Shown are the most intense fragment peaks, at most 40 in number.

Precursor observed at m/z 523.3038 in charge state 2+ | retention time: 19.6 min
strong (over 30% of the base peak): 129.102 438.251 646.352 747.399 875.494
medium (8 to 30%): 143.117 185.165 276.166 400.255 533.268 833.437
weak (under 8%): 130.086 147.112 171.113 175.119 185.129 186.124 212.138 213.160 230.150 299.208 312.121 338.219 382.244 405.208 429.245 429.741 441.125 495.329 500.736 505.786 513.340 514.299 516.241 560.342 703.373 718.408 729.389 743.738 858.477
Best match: GIKTIQETR (confident)
Calculated monoisotopic mass: 1044.5928 Da; Intensity explained: 70%; Source protein: PKD domain containing protein (Fjoh_0604, A5FMD4); Position in protein: 1270-1278; Residues the ladder does not order: G1-I2
Fragment matches: 175.119 y1; 276.166 y2; 405.208 y3; 533.268 y4; 646.352 y5; 747.399 y6; 875.494 y7; 438.251 y7 2+; 171.113 b2; 299.208 b3; 400.255 b4; 513.340 b5; 516.241 y4-NH3; 729.389 y6-H2O; 429.245 y7-H2O 2+; 429.741 y7-NH3 2+; 382.244 b4-H2O; 495.329 b5-H2O; 143.117 a2; 514.299 precursor-H2O 2+; 212.138 internal-KT-H2O; 230.150 internal-KT

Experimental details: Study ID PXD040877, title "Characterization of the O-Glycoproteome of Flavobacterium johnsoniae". Organism of origin: Flavobacterium johnsoniae UW101. Recorded for this sample: strain: UW101; extract: SDS-PAGE gel bands, trypsin digest. For digestion, trypsin was used. Instrument used: Orbitrap Fusion Lumos.